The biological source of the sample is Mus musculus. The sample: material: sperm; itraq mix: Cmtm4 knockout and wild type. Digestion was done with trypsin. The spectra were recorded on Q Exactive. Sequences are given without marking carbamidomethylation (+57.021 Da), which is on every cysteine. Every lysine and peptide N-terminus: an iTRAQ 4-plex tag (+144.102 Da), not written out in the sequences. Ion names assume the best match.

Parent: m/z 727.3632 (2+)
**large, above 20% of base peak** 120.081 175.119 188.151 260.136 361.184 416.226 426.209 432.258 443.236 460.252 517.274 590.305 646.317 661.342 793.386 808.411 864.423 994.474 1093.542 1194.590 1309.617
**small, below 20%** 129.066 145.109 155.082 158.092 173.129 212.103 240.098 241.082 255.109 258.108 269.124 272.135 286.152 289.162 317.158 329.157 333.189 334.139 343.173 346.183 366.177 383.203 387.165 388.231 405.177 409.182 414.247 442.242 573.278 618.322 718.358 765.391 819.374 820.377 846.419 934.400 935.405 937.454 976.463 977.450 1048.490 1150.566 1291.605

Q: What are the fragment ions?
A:
  175.12 y1
  289.16 y2
  346.18 y3
  443.24 y4
  590.31 y5
  661.34 y6
  808.41 y7
  937.45 y8
  994.47 y9
  1093.54 y10
  1194.59 y11
  260.14 b1
  361.18 b2
  460.25 b3
  517.27 b4
  646.32 b5
  793.39 b6
  864.42 b7
  158.09 y1-NH3
  272.14 y2-NH3
  329.16 y3-NH3
  426.21 y4-NH3
  573.28 y5-NH3
  976.46 y9-H2O
  977.45 y9-NH3
  343.17 b2-H2O
  442.24 b3-H2O
  846.42 b7-H2O
  333.19 a2
  432.26 a3
  618.32 a5
  765.39 a6
  718.36 p-H2O++
  155.08 PG internal
  269.12 PGN internal
  334.14 GEF internal
  405.18 GEFA internal
  120.08 Imm-F
  145.11 cleaved tag

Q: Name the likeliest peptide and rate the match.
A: DTVGEFAFPGNR, probability 0.99

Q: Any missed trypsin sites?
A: No missed sites.